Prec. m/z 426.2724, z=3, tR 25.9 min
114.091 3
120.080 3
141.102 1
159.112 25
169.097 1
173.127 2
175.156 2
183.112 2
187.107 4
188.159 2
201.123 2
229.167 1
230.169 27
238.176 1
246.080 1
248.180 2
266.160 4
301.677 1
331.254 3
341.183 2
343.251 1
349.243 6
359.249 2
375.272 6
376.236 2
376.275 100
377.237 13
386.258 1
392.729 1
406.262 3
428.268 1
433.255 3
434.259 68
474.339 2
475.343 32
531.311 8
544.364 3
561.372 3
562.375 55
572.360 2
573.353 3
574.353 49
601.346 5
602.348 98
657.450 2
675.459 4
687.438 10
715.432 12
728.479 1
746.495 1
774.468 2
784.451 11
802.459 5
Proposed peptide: [+229.1629]-FGPALSVK[+229.1629], 99%
Mods: a TMT 6/10/11-plex tag on the N-terminus and a TMT 6/10/11-plex tag on K8 | Chemical formula: C55[13C]8H103N11[15N]2O14 | Calculated mass: 1275.7957 Da | Error: -0.2 ppm | Explained intensity: 91% | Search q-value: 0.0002 | Observed mass: 1275.795 Da | Order not fixed by the main ion series: none
Annotation: 376.28 -> y1 | 602.35 -> b4 | 434.26 -> b2 | 562.38 -> y3 | 574.35 -> a4 | 475.34 -> y2 | 230.17 -> tag ion | 159.11 -> int(SV-CO) | 377.24 -> b1 | 715.43 -> b5 | 784.45 -> b6-H2O | 687.44 -> a5 | 531.31 -> b3 | 349.24 -> a1 | 802.46 -> b6 | 675.46 -> y4 | 187.11 -> int(SV) | 544.36 -> y3-H2O | 120.08 -> imm. F | 406.26 -> a2 | 201.12 -> int(LS) | 657.45 -> y4-H2O | 359.25 -> y1-NH3 | 774.47 -> a6 | 183.11 -> int(LS-H2O) | 173.13 -> int(LS-CO) | 746.50 -> y5 | 141.10 -> int(PA-CO) | 238.18 -> y2^2 | 728.48 -> y5-H2O | 169.10 -> int(PA)

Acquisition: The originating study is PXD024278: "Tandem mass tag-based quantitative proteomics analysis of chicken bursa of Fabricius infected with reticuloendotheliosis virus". Sampled organism(s): Gallus gallus. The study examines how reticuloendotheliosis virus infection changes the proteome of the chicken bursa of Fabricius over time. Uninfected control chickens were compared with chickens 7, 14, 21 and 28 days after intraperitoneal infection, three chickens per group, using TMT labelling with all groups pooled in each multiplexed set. Conditions of this sample: strain: specific-pathogen-free chicken; material: bursa of Fabricius; fraction: 5. The proteins were cleaved with trypsin. The measurements used Q Exactive Plus as the mass spectrometer and HCD for fragmentation.